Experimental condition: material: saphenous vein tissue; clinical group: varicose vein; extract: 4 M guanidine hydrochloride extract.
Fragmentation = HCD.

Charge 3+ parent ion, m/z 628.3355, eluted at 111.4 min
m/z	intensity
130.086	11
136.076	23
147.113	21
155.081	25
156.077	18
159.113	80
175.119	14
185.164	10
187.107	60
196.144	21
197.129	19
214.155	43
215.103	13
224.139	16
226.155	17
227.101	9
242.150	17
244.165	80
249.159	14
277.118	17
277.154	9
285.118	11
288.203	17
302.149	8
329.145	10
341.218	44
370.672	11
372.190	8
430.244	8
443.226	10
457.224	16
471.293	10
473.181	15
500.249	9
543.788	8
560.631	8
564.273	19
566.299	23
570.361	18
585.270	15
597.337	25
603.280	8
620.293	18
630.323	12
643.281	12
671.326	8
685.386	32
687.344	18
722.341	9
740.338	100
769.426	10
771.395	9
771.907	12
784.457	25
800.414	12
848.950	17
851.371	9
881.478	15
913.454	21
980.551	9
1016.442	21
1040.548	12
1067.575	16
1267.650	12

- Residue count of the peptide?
  18 residues.

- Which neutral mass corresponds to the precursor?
  1881.985 Da, where the mass equals 3 times (m/z − 1.00728).

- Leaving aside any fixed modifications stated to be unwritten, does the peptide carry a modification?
  The answer is no.

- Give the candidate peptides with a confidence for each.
  SVPGFKAEGPEVDVNLPK (confident, 99%)

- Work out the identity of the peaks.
  130.086 (y(1)-17) | 147.113 (y(1)) | 159.113 (a(2)) | 187.107 (b(2)) | 226.155 (y(2)-18) | 244.165 (y(2)) | 302.149 (int. PGF) | 329.145 (int. DVN) | 430.244 (int. PGFK) | 471.293 (y(4)) | 566.299 (y(16)(3+)) | 570.361 (y(5)) | 630.323 (int. PGFKAE) | 685.386 (y(6)) | 771.907 (y(14)(2+)) | 784.457 (y(7)) | 800.414 (y(15)(2+)) | 848.950 (y(16)(2+)) | 1067.575 (y(10)) | 1267.650 (y(12))